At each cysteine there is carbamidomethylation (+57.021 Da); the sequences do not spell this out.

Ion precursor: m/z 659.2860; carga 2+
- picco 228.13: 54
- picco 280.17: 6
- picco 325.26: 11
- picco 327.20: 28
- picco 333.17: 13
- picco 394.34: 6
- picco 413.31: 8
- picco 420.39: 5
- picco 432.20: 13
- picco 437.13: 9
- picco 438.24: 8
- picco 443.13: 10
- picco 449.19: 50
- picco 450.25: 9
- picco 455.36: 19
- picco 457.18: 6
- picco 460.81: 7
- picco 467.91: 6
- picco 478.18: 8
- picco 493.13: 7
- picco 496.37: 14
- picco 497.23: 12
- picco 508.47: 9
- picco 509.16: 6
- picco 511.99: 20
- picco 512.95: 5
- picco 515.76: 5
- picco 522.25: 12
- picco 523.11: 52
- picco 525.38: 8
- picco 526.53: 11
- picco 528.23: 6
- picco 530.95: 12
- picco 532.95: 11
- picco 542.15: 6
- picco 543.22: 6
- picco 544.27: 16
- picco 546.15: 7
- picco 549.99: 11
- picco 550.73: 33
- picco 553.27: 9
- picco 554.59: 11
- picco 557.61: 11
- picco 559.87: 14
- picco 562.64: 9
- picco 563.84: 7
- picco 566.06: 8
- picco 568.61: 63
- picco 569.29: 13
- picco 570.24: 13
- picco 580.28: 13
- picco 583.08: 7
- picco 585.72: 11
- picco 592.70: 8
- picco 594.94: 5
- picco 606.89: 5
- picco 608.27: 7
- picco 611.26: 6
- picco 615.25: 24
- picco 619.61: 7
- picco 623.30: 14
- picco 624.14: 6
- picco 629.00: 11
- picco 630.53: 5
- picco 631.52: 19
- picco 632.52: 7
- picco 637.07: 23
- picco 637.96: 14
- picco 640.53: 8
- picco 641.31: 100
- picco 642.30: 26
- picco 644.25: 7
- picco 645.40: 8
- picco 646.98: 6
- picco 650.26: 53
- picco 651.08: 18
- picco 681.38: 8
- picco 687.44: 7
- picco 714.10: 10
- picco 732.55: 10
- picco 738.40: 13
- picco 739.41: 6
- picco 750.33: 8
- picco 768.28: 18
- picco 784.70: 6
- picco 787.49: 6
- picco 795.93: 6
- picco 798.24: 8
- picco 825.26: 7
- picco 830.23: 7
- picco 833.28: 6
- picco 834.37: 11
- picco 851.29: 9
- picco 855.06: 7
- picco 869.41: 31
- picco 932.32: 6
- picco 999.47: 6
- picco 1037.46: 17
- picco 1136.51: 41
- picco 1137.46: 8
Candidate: GSSTCSTSTPAVY
Chance of being right: 0.99
Mass error: +1.5 ppm | Intensity explained: 22% | Bonds covered: 8 of 12 | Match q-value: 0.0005 | Source protein: Chymotrypsinogen B (P00767) | Species: Bos taurus | Measured neutral mass: 1316.557 Da | Stretches of unproven order: G1-T4, P10-A11
What each peak is: {"parent-18(2+)": 650.26, "y(4)": 449.19, "b(12)": 1136.51, "b(9)": 869.41, "b(8)": 768.28, "b(11)": 1037.46, "b(4)": 333.17, "y(7)": 738.40, "b(6)": 580.28, "y(4)+i": 450.25, "b(9)-18": 851.29, "b(7)": 681.38, "b(12)+i": 1137.46, "b(8)-18": 750.33, "b(5)": 493.13, "y(7)+i": 739.41}

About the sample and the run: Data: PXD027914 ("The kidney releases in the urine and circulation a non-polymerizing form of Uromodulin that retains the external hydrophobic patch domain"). The sample analysed here came from Homo sapiens. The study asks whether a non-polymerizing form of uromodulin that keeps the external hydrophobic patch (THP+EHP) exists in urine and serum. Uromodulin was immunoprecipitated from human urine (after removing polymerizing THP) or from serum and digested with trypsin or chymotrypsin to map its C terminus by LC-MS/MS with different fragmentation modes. Conditions of this sample: method: Orbitrap Fusion Lumos, chymotrypsin digest, CID. Digestion protease: chymotrypsin. Fragmentation was carried out by CID. Expect fragment mass errors of up to 0.5 m/z.